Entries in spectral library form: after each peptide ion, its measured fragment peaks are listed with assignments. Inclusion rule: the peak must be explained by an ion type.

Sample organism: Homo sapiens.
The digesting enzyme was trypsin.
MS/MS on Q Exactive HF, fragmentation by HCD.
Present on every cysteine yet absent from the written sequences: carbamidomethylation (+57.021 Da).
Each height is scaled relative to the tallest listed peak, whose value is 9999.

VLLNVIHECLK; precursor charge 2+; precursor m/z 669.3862
102.055 | 1108 [imm E]
110.072 | 2330 [imm H]
129.102 | 3581 [y1-H2O]
130.086 | 1393 [y1-NH3]
147.113 | 2091 [y1]
185.165 | 9999 [a2]
186.124 | 996 [int NV-CO]
199.180 | 781 [int LL-CO]
200.139 | 597 [int LN-CO]
213.160 | 7577 [b2]
214.119 | 806 [int NV]
227.175 | 601 [int LL]
228.134 | 2710 [int LN]
251.150 | 472 [int IH]
260.196 | 795 [y2]
267.109 | 532 [int HE]
326.244 | 698 [b3]
327.203 | 1832 [int LNV]
341.219 | 984 [int LLN]
380.191 | 538 [int IHE]
420.228 | 1774 [y3]
427.140 | 404 [int HEC]
440.289 | 1360 [b4]
464.264 | 410 [int NVIH]
506.766 | 916 [y8++]
511.360 | 356 [a5]
531.255 | 558 [y4-H2O]
539.355 | 444 [b5]
540.222 | 1075 [int IHEC]
549.270 | 2425 [y4]
563.309 | 1804 [y9++]
619.850 | 857 [y10++]
686.328 | 4919 [y5]
799.412 | 4406 [y6]
898.481 | 1649 [y7]
995.491 | 363 [y8-NH3]
1012.523 | 3049 [y8]
1125.609 | 2737 [y9]
Posterior probability: 99%